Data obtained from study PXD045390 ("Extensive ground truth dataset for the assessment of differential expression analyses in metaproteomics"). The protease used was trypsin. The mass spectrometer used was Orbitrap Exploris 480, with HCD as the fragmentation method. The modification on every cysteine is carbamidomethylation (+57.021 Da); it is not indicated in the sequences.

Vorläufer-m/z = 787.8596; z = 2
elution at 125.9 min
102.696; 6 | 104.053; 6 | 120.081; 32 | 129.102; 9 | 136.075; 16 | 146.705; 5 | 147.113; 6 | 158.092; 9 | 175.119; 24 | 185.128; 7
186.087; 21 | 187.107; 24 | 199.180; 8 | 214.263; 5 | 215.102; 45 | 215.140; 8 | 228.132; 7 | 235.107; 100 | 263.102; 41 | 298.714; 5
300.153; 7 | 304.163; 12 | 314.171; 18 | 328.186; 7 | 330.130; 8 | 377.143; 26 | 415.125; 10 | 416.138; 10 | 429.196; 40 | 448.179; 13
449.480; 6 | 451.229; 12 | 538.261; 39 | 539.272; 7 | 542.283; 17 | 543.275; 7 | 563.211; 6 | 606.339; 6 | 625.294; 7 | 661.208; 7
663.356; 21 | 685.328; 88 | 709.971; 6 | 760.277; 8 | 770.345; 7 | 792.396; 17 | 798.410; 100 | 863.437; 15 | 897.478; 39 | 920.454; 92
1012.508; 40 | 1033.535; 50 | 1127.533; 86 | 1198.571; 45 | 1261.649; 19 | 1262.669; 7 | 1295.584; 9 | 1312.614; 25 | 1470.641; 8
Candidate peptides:
1) DFNADDVIFSFER | very strong, 99%
Chemical formula: C71H99N17O24
Calculated monoisotopic mass: 1573.7049 Da
Bond coverage: 11 of 12
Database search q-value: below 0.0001
Measured neutral mass: 1573.705 Da
Stretches of unproven order: D1-F2
Ion assignments: 235.11: a2; 798.41: y6; 685.33: y5; 1127.53: y9; 1198.57: y10; 263.10: b2; 1012.51: y8; 538.26: y4; 897.48: y7; 120.08: Imm-F; 377.14: b3; 1312.61: y11; 175.12: y1; 186.09: int(NA); 448.18: b4; 451.23: y3; 304.16: y2; 416.14: int(NADD); 1295.58: y11-NH3; 158.09: y1-NH3; 330.13: int(DDV); 760.28: b7-NH3; 661.21: b6-NH3; 328.19: int(DVI); 563.21: b5
Likely also present: DVVDILGAEGFNIGR, charge 2, m/z 787.91; its peaks: 215.10: b2; 314.17: b3; 429.20: b4; 542.28: b5; 606.34: y5; 663.36: y6; 792.40: y7; 863.44: y8; 920.45: y9; 1033.54: y10; 1261.65: y12